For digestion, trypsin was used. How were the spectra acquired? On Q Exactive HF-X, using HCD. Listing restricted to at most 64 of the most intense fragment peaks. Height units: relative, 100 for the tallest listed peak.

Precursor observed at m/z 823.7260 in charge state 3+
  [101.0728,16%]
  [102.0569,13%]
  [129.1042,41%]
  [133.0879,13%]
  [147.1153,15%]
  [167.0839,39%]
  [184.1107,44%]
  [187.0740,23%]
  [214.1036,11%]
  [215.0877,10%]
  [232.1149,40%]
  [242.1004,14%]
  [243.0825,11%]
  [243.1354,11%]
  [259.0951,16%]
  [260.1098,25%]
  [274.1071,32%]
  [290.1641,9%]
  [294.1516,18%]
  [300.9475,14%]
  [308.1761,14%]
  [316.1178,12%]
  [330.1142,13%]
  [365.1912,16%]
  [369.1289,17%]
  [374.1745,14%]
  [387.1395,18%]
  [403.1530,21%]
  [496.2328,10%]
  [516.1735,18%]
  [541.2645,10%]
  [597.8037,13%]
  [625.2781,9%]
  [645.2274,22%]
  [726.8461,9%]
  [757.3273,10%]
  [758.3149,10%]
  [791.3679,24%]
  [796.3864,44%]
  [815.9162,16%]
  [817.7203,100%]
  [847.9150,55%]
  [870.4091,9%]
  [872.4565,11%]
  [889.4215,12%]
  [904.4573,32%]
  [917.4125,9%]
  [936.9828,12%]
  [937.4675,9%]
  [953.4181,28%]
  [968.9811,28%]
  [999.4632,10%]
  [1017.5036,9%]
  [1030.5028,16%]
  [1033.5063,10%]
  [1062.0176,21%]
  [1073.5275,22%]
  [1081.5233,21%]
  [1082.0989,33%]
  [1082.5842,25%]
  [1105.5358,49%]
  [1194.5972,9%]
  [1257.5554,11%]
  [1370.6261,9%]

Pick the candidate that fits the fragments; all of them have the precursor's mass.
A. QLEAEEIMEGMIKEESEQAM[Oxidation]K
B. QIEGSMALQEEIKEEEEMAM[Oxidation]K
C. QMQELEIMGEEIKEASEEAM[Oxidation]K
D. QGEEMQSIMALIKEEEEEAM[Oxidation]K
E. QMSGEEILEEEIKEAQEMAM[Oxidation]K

Option E: QMSGEEILEEEIKEAQEMAM[Oxidation]K. How many b and y ions does each candidate match? 3 for A, 5 for B, 5 for C, 3 for D and 18 for E.

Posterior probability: 99%
Peak identities: a1 = 101.0728 | imm(E) = 102.0569 | y1-H2O = 129.1042 | y1 = 147.1153 | internal GE = 187.0740 | a2 = 232.1149 | b2-H2O = 242.1004 | b2-NH3 = 243.0825 | internal EI = 243.1354 | internal EE = 259.0951 | b2 = 260.1098 | internal SGE = 274.1071 | y2 = 294.1516 | internal GEE = 316.1178 | b3-NH3 = 330.1142 | y3 = 365.1912 | b4-NH3 = 387.1395 | internal SGEE = 403.1530 | y4 = 496.2328 | y9++ = 541.2645 | y10++ = 597.8037 | y5 = 625.2781 | b6-NH3 = 645.2274 | y12++ = 726.8461 | b7-H2O = 757.3273 | b7-NH3 = 758.3149 | y13++ = 791.3679 | y14-CH4SO++ = 815.9162 | parent-H2O+++ = 817.7203 | y14++ = 847.9150 | b8-H2O = 870.4091 | y15-CH4SO++ = 872.4565 | y8-CH4SO = 889.4215 | y15++ = 904.4573 | y16-CH4SO++ = 936.9828 | y8 = 953.4181 | y16++ = 968.9811 | b9-H2O = 999.4632 | y17++ = 1033.5063 | y18++ = 1062.0176 | y19-CH4SO++ = 1073.5275 | y9 = 1081.5233 | y19++ = 1105.5358 | y10 = 1194.5972 | b11-H2O = 1257.5554 | b12-H2O = 1370.6261